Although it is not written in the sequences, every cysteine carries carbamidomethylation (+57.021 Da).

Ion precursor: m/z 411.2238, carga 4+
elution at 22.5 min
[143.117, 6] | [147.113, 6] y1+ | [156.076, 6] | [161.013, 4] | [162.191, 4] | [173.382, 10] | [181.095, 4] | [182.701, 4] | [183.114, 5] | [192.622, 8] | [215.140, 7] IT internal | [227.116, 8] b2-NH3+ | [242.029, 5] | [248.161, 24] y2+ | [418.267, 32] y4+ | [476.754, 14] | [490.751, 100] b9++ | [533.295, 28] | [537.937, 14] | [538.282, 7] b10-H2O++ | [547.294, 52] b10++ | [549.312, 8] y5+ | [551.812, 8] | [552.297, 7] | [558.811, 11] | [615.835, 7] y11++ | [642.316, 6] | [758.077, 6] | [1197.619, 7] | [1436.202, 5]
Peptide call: SRPAEGRPELMGITK (confidence 0.90)
Calculated mass: 1640.8668 Da; Precursor mass error: -0.4 ppm; Cleavages seen: 6 of 14; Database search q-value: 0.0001

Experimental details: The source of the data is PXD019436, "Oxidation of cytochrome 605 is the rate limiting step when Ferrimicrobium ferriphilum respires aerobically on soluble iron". Source species: Ferrimicrobium acidiphilum DSM 19497. The sample: strain: DSM 19497; material: cells. The digest was prepared with trypsin. Recorded with HCD fragmentation (instrument: Orbitrap Fusion).